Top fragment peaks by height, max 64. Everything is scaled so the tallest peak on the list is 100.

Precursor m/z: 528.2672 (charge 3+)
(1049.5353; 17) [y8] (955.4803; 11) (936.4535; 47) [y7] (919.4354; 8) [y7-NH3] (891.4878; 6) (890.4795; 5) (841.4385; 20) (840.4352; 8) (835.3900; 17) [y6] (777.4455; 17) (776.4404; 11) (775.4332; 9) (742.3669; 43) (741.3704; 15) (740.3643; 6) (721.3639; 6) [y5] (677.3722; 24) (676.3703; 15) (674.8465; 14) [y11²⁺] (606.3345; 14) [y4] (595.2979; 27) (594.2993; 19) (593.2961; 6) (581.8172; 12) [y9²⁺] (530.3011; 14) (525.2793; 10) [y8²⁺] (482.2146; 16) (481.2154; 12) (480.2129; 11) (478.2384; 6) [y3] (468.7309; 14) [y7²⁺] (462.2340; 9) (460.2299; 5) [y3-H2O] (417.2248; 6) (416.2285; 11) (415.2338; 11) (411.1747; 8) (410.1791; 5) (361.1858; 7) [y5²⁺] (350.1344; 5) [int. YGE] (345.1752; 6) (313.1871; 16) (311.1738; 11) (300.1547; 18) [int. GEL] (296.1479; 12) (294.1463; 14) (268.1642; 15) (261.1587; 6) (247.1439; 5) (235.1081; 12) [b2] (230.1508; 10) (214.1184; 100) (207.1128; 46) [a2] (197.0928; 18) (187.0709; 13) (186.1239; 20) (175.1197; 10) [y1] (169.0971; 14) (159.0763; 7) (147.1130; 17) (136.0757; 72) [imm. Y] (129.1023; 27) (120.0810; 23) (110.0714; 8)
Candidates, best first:
1. AYGELITNDKW(+15.99)TR, 75%

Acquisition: The origin of the sample is Saccharomyces cerevisiae. Experimental condition: material: mitochondria. The digestion used trypsin. Spectrometer: Orbitrap Exploris 480.